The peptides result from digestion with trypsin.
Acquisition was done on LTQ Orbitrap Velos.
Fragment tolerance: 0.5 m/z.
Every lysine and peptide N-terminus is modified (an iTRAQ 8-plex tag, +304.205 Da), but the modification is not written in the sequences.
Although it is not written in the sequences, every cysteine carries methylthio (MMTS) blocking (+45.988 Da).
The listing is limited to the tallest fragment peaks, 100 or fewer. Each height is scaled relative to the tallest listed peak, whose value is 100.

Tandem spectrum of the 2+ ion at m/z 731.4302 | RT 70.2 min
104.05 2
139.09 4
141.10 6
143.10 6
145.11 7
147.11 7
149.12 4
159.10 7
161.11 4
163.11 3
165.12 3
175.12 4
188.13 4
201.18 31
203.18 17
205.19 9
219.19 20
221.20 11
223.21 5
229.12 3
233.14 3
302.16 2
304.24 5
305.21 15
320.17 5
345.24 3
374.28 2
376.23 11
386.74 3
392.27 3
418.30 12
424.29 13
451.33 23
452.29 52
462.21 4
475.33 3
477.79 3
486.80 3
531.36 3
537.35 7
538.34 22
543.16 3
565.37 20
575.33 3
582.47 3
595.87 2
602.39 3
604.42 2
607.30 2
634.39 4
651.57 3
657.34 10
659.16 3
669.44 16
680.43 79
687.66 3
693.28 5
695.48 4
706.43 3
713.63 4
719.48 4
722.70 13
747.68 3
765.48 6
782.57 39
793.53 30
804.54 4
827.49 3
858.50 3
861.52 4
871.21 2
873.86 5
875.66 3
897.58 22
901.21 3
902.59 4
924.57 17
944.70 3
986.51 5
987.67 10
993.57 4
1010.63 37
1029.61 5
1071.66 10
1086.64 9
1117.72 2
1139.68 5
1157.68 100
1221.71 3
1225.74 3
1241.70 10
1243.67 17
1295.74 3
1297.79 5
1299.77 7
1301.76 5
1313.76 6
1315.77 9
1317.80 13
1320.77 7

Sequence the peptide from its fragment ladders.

Precursor neutral mass is 1460.846 Da (m/z 731.4302, charge state 2+).

y series, read from the C-terminus, starting from water plus a proton (19.018):
y1 451.33: +432.31 = K(+304.21)
y2 538.34: +87.01 = S
y3 669.44: +131.10 = M
y4 782.57: +113.13 = L/I
y5 897.58: +115.01 = D
y6 1010.63: +113.05 = L/I
Last y ion to whole peptide (MH+): 451.22 = F with the terminal +304.21

b ions in order from the N-terminus, measured from a proton (1.007):
b1 452.29: +451.28 = F with the terminal +304.21
b2 565.37: +113.08 = L/I
b3 680.43: +115.06 = D
b4 793.53: +113.10 = L/I
b5 924.57: +131.04 = M
End of the b ladder to MH+ - H2O: 519.27 = a gap, perhaps K(+304.21) + S

Peptide match FLDLMSK; calc. mass 1460.852 Da. Caveat: nothing in these steps tells L from I.

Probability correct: 0.98
Ion assignments: 104.05 [immonium M], 424.29 [a1], 451.33 [y1], 452.29 [b1], 537.35 [a2], 538.34 [y2], 565.37 [b2], 669.44 [y3], 680.43 [b3], 722.70 [precursor-H2O++], 782.57 [y4], 793.53 [b4], 897.58 [y5], 924.57 [b5], 1010.63 [y6]